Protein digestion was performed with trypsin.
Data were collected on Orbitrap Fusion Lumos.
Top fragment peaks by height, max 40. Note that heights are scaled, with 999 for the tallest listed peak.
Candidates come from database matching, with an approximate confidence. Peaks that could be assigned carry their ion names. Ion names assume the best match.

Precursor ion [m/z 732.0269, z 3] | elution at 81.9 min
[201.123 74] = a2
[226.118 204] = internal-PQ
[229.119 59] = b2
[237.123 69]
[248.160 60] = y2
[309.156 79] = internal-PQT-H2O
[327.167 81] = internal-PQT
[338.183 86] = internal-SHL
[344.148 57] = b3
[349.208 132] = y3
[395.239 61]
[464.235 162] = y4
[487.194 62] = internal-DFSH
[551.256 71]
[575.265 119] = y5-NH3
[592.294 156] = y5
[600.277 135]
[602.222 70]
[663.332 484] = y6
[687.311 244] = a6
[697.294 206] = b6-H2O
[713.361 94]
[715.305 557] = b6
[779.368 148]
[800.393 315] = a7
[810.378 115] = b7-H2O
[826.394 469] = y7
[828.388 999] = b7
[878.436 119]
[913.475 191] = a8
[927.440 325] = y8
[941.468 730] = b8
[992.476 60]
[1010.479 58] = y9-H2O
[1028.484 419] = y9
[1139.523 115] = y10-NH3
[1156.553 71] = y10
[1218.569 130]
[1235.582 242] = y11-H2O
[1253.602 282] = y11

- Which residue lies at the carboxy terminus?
  K, that is, lysine.

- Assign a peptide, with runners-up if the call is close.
  LDDFSHLIPQTTYAQDTTK
Estimated probability: 99%

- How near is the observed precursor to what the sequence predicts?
  The m/z calculates to 732.0269, so the error is 0.0 ppm.

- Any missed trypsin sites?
  None.

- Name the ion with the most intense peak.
  The peak at m/z 828.388 comes from b7, that is, the first 7 residues (LDDFSHL), charge 1+.